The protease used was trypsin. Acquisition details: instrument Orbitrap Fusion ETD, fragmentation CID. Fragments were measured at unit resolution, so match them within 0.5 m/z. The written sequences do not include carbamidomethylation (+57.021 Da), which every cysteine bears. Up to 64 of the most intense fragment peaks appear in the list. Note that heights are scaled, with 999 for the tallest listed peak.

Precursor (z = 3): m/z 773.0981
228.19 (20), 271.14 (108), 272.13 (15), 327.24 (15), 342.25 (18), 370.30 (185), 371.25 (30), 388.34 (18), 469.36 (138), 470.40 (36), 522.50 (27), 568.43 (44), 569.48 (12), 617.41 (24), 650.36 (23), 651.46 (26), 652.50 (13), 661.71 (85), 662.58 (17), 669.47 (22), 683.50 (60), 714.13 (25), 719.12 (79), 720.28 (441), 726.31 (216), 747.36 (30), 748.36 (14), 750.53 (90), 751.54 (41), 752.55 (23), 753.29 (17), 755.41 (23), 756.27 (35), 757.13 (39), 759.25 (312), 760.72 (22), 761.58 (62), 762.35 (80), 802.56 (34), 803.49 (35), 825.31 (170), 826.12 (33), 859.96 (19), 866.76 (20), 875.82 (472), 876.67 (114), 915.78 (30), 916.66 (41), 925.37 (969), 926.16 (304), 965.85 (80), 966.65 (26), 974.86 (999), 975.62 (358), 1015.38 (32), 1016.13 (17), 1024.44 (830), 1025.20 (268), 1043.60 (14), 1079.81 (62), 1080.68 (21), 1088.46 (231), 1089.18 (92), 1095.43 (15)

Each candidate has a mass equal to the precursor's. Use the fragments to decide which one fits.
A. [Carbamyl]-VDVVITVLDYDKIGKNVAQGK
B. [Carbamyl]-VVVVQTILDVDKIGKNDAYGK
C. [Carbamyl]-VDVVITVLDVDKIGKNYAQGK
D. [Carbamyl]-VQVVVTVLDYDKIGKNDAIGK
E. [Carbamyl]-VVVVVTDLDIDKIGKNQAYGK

D
Looking at matched b and y ions, we get 3 for A, 9 for B, 4 for C, 20 for D and 4 for E.

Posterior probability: 85%
Peak assignments:
| m/z | ion |
|---|---|
| 617.41 | y6 |
| 802.56 | y8 |
| 915.78 | y9 |
| 522.50 | y10++ |
| 661.71 | y12++ |
| 719.12 | y13++ |
| 825.31 | y15++ |
| 875.82 | y16++ |
| 925.37 | y17++ |
| 974.86 | y18++ |
| 1024.44 | y19++ |
| 1088.46 | y20++ |
| 271.14 | b2 |
| 370.30 | b3 |
| 469.36 | b4 |
| 568.43 | b5 |
| 669.47 | b6 |
| 651.46 | b6-H2O |
| 750.53 | b7-H2O |
| 965.85 | b17++ or y18-H2O++ |
| 470.40 | b4 M+1 |
| 569.48 | b5 M+1 |
| 652.50 | b6-H2O M+1 |